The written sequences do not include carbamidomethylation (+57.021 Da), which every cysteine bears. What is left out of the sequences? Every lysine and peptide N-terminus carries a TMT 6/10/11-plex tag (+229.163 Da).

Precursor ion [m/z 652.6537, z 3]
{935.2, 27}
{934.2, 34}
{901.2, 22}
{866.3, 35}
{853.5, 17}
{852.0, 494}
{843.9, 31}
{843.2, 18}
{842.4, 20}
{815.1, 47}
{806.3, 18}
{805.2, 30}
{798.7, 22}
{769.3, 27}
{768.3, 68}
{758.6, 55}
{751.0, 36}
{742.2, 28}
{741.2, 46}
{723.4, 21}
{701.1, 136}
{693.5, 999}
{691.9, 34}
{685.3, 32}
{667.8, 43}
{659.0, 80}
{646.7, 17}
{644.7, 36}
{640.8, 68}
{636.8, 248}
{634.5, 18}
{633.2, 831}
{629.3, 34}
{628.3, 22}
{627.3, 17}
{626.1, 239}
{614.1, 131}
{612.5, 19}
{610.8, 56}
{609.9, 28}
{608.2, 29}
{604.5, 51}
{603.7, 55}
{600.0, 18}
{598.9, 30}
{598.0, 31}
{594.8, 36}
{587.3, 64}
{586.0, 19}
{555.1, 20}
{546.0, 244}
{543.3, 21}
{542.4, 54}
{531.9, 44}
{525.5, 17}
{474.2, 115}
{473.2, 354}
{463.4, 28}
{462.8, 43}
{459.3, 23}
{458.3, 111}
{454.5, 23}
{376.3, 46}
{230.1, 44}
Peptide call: LDESMERPES(+79.97)PK - 0.99
Elemental formula: C74[13C]8H137N18[15N]2O30PS; Theoretical neutral mass: 1954.9477 Da; Error: -4.3 ppm; Share of listed intensity explained: 60%; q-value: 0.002; Protein's organism: Homo sapiens; Precursor neutral mass: 1954.939 Da; Residues the ladder does not order: L1-D2, S4-R7, P8-E9
Marked peaks:
m/z 376.3: y1
m/z 458.3: b2
m/z 459.3: b2 13C
m/z 462.8: y6-H3PO4++
m/z 473.2: y2
m/z 474.2: y2 13C
m/z 542.4: y3-H3PO4
m/z 543.3: y3-H3PO4 13C
m/z 546.0: b7++
m/z 587.3: b3
m/z 633.2: y8-NH3++ or y8-H2O++
m/z 636.8: y9-H3PO4++
m/z 659.0: b9++
m/z 685.3: y9++
m/z 693.5: b10-H3PO4++
m/z 701.1: y10-H3PO4++
m/z 866.3: y5

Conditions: This sample is of Homo sapiens origin. Nuclear/cytosolic fractionation; LysC/trypsin digestion, TMT labelling and pooling, Fe-NTA phosphopeptide enrichment, high-pH reversed-phase fractionation (6 fractions); nanoLC on Accucore150 C18, Orbitrap Fusion Lumos, SPS-MS3 TMT. Proteins were cut into peptides with trypsin. Instrument: Orbitrap Fusion Lumos, CID. Fragment masses are of low resolution, good to about 0.5 m/z.